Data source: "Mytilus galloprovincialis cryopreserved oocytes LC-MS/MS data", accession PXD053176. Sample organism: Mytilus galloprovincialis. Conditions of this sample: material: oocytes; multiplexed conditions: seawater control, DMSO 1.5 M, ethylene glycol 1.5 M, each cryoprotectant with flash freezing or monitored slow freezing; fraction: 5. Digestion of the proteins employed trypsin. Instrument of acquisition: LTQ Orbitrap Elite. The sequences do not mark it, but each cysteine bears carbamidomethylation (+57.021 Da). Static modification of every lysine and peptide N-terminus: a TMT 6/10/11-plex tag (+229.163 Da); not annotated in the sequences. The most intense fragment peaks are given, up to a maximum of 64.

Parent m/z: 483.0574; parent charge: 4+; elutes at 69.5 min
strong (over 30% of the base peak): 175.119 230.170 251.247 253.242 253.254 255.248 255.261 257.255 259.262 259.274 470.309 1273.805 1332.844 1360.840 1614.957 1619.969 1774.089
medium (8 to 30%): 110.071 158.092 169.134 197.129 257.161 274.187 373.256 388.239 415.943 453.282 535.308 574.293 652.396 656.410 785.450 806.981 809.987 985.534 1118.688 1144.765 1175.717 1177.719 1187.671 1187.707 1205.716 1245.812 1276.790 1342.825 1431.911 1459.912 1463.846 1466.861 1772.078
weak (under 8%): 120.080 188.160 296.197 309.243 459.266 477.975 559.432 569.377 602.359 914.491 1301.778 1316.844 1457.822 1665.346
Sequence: KKAEESVPVVR (0.99)
Chemical formula: C78[13C]12H156N19[15N]3O23; Calculated monoisotopic mass: 1928.2027 Da; Bonds covered: 9 of 10; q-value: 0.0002; Protein match: Uncharacterized protein (MGAL_10B016697, A0A8B6FPE6); Position in protein: 334-344; Species: Mytilus galloprovincialis; Precursor neutral mass: 1928.200 Da; Order not fixed by the main ion series: K1-K2
Identified fragments:
470.309	y4
1360.840	b6
175.119	y1
1273.805	b5
230.170	cleaved tag
1332.844	a6
373.256	y3
1431.911	a7
1245.812	a5
1459.912	b7
1144.765	b4
257.161	y2-NH3
453.282	y4-NH3
656.410	y6
785.450	y7
1342.825	b6-H2O
274.187	y2
158.092	y1-NH3
985.534	y9
559.432	a1
296.197	internal VPV
569.377	y5
914.491	y8